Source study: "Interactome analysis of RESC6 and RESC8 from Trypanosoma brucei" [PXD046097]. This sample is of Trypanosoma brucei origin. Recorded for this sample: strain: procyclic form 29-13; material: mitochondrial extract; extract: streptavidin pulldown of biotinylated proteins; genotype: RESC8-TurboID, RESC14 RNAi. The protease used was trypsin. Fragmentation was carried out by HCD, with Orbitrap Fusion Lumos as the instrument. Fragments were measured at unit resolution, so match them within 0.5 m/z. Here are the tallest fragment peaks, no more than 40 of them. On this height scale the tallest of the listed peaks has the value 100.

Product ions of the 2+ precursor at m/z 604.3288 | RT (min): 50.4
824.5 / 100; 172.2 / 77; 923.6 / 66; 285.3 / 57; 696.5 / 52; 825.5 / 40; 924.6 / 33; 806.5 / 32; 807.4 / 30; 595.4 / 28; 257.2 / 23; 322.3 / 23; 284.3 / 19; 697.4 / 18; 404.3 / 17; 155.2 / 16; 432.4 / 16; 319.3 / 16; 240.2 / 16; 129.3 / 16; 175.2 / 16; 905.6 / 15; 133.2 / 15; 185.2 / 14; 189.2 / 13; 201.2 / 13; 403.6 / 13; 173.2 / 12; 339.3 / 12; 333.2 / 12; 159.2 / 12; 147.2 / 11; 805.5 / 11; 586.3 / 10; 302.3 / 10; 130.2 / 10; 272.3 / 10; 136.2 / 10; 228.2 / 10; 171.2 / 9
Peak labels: [(136.2, "imm Y"), (155.2, "b2-NH3"), (172.2, "b2"), (175.2, "y1"), (257.2, "a3"), (285.3, "b3"), (302.3, "y3-NH3"), (319.3, "y3"), (432.4, "y4"), (696.5, "y6"), (697.4, "y6 isotope"), (824.5, "y7"), (825.5, "y7 isotope"), (905.6, "y8-H2O"), (923.6, "y8"), (924.6, "y8 isotope")]
Candidate: GNIVQTYLSGR, firm
Formula: C52H86N16O17; Precursor error: +6.1 ppm; Matched intensity: 60%; Bond coverage: 7 of 10; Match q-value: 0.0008; Taxon: Trypanosoma brucei; Residues the ladder does not order: G1-N2, T6-Y7, S9-G10